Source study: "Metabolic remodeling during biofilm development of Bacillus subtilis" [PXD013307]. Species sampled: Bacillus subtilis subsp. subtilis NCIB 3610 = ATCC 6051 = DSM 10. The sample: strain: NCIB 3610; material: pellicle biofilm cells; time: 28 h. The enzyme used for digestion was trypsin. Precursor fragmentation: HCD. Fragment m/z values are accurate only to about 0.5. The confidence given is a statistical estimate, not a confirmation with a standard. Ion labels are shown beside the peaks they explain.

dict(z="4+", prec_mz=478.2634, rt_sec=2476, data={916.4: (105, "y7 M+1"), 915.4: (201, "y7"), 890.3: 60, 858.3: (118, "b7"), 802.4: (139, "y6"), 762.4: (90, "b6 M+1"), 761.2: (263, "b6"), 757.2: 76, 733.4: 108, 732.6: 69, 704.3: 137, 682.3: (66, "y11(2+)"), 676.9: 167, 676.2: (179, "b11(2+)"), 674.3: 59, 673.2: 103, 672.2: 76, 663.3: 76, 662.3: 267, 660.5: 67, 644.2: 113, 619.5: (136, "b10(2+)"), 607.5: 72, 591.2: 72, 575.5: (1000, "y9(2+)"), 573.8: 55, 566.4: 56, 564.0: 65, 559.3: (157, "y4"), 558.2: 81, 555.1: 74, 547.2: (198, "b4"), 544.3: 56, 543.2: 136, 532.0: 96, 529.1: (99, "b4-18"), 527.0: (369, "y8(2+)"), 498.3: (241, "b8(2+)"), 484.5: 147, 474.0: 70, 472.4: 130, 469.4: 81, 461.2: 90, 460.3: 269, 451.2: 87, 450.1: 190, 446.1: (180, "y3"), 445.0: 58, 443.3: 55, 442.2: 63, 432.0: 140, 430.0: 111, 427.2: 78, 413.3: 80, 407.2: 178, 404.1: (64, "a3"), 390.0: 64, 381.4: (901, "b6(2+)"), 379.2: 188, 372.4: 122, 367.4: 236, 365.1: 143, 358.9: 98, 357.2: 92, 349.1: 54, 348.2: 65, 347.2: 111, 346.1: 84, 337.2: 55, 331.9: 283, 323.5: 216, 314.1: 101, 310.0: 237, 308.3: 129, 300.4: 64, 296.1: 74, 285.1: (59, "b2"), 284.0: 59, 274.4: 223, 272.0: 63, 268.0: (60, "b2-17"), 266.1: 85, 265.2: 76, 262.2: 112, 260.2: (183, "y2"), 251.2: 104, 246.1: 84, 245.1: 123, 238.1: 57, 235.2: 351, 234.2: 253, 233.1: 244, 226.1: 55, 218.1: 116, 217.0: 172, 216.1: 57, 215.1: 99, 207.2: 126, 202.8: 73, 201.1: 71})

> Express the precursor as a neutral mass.
1909.024 Da, calculated as (m/z − 1.00728) × 4.

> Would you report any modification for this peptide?
None to report.

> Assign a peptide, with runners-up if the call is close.
#1 RKFDVDPHLENIWIK: confident, 99%

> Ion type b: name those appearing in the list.
b2, b4, b6, b7, b8, b10 and b11.

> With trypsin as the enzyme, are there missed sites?
Cleavage was missed after R1 and K2, for a total of 2.

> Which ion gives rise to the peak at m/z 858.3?
Ion: b7. m/z: 858.3. Corresponds to the first 7 residues (RKFDVDP), charge 1+.

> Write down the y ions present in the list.
y2, y3, y4, y6, y7, y8, y9 and y11.